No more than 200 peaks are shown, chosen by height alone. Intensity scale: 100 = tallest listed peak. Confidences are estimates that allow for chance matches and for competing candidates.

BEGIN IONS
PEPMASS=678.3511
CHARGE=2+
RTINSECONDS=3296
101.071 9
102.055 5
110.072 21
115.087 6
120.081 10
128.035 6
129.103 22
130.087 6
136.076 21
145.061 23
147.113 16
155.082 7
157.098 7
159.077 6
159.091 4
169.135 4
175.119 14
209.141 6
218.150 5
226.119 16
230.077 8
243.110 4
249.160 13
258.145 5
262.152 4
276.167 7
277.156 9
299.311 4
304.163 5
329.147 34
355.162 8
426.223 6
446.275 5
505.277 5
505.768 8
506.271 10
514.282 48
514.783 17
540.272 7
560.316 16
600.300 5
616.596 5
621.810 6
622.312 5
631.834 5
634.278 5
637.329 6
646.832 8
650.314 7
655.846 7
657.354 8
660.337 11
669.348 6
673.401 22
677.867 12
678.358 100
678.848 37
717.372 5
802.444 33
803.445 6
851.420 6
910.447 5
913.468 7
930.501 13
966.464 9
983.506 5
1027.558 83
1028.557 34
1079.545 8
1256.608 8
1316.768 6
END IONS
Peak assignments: Q immonium at 101.071, E immonium at 102.055, a1 at 129.103, b1 at 157.098, y1 at 175.119, internal PQ at 226.119, y2 at 276.167, b3 at 329.147, internal PQE at 355.162, y4 at 446.275, y9-18^2 at 505.277, y9-17^2 at 505.768, y9-17^2 13C at 506.271, y9^2 at 514.282, y9^2 13C at 514.783, y5 at 560.316, y11^2 at 600.300, parent-18^2 at 669.348, y6 at 673.401, y7 at 802.444, y7 13C at 803.445, y8-17 at 913.468, y8 at 930.501, y9 at 1027.558, y9 13C at 1028.557
Potential peptides:
1) [+57.0215]-VGDPQELNGITR (tentative, 50%)
2) VGD[+57.0215]PQELNGITR (tentative, 40%)
These differ only in where the modification sits.
Source protein: Fatty acid synthase (FASN, P49327)
Residues: 299-310

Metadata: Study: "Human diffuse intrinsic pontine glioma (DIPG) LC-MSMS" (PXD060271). Organism(s): Homo sapiens. Sample details: material: cells; extract: anti-Flag immunoprecipitation. enzyme=trypsin. Spectra were recorded on Q Exactive HF using HCD fragmentation.